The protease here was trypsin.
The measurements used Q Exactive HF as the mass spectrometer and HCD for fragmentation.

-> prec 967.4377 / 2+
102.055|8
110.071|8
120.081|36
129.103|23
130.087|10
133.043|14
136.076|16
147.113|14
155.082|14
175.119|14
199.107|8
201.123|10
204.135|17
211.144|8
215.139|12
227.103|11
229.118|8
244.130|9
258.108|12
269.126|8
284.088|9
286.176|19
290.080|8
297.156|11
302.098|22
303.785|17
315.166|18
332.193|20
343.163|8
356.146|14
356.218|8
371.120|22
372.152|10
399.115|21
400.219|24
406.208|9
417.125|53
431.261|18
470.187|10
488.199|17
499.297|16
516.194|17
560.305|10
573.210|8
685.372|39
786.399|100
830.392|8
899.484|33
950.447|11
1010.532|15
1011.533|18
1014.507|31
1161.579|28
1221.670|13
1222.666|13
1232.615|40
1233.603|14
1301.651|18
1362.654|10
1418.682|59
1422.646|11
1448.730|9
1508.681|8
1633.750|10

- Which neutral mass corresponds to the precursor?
  It is 1932.861 Da, since (m/z − 1.00728) × 2 gives that value.

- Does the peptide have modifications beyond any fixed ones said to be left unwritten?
  Yes. To be listed: deamidation on N1.

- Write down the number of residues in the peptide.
  Residues: 18.

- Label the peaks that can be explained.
  147.11 -> y1 +K, 204.14 -> y2 +G, 332.19 -> y3 +Q, 431.26 -> y4 +V, 560.31 -> y5 +E, 786.40 -> y7 +PE, 899.48 -> y8 +L, 1014.51 -> y9 +D, 1161.58 -> y10 +F, 1232.62 -> y11 +A, 1418.68 -> y13 +GE, 302.10 -> b3 +N(+0.98)GE, 417.13 -> b4 +D, 516.19 -> b5 +V, 573.21 -> b6 +G, 129.10 -> y1-H2O, 130.09 -> y1-NH3, 315.17 -> y3-NH3, 284.09 -> b3-H2O, 399.12 -> b4-H2O, 488.20 -> a5, 199.11 -> internal PE-CO, 201.12 -> internal DL-CO, 211.14 -> internal LP, 227.10 -> internal PE, 229.12 -> internal DL, 258.11 -> internal GEA, 356.15 -> internal PEE, 102.06 -> E immonium, 120.08 -> F immonium

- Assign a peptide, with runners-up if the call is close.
  N(+0.98)GEDVGEAFDLPEEVQGK
Posterior probability: 98%

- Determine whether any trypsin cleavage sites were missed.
  No, none.

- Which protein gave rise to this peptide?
  Heterogeneous nuclear ribonucleoprotein U-like protein 1 (LOC116303734, A0A6P8IS67, Actinia tenebrosa), residues 347 to 364.

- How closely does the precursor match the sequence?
  The deviation from the calculated m/z of 967.4367 is +1.0 ppm.